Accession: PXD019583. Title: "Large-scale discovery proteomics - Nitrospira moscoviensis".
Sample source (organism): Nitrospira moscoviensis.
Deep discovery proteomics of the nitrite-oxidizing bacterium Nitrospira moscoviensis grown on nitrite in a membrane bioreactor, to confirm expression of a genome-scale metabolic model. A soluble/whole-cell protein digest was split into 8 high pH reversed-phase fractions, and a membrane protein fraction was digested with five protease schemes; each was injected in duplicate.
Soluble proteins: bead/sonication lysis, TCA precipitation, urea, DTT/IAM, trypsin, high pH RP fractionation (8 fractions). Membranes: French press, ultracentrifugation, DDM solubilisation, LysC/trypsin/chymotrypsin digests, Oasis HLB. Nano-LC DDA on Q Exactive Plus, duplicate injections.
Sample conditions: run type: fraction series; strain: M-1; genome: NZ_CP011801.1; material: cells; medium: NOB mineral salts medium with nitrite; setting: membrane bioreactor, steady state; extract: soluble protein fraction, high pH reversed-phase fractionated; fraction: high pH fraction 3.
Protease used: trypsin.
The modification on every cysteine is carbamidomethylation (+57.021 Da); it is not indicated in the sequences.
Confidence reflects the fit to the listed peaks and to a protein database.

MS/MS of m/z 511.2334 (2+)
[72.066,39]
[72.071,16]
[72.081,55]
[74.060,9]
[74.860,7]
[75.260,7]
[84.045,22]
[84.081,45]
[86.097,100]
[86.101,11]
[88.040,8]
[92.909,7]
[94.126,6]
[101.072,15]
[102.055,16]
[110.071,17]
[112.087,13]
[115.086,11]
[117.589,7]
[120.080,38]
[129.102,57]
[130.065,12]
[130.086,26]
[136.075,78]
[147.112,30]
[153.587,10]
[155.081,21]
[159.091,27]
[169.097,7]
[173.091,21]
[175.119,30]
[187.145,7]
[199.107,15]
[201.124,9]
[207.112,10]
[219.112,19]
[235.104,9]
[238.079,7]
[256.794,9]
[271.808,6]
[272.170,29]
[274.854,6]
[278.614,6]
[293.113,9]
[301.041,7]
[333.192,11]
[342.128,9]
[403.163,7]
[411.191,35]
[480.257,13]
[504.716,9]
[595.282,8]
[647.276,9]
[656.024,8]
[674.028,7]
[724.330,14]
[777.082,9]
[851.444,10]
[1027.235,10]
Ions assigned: 147.11 -> y(1), 333.19 -> y(2), 480.26 -> y(3), 595.28 -> y(4), 724.33 -> y(5), 411.19 -> y(6)(2+), 129.10 -> y(1)-H2O, 130.09 -> y(1)-NH3, 102.06 -> a(1), 173.09 -> a(2), 342.13 -> internal PED, 84.05 -> imm E-H2O, 84.08 -> imm K-NH3, 88.04 -> imm D, 120.08 -> imm F, 159.09 -> imm W
Rank 1: EAPEDFWK
Certainty: 99%
PTMs: none; Formula: C48H64N10O15; Precursor mass error: -2.9 ppm; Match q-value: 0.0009; Organism: Nitrospira moscoviensis